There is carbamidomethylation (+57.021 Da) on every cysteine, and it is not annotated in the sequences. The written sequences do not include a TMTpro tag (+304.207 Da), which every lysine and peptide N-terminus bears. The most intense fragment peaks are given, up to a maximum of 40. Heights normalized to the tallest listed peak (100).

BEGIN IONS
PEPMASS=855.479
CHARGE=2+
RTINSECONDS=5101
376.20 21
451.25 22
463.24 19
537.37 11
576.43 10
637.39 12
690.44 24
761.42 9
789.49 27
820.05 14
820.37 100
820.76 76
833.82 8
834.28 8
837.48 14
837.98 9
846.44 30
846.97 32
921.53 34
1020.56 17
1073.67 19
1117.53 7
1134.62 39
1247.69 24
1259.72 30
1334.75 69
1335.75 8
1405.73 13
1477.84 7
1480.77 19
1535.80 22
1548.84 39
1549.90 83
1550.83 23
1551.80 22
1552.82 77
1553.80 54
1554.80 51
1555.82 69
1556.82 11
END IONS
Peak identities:
451.25: y3
637.39: y5
921.53: y8
1020.56: y9
1134.62: y10
1247.69: y11
1334.75: y12
376.20: b1
463.24: b2
576.43: b3
690.44: b4
789.49: b5
1073.67: b8
1259.72: b10
1535.80: b12
1117.53: y10-NH3
1405.73: b11-NH3
761.42: a5
846.97: p-H2O++
1335.75: y12 iso1
Assignment: ASLNVGNLGEYLR
Confidence in the match: 99%
Modifications: only the fixed ones
Monoisotopic mass: 1708.9433 Da
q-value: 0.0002
Precursor neutral mass: 1708.943 Da

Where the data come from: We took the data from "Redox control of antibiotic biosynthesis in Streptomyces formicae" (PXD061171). The analysed material came from Streptomyces formicae. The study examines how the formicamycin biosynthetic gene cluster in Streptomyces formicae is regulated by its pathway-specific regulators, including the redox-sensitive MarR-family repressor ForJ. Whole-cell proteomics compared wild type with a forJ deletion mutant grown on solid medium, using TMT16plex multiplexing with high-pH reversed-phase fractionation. Conditions of this sample: material: whole-cell biomass; medium: SFM agar; time: 5 days growth. Digestion enzyme: trypsin. Instrument = Orbitrap Eclipse; fragmentation = CID. Fragment tolerance: 0.5 m/z.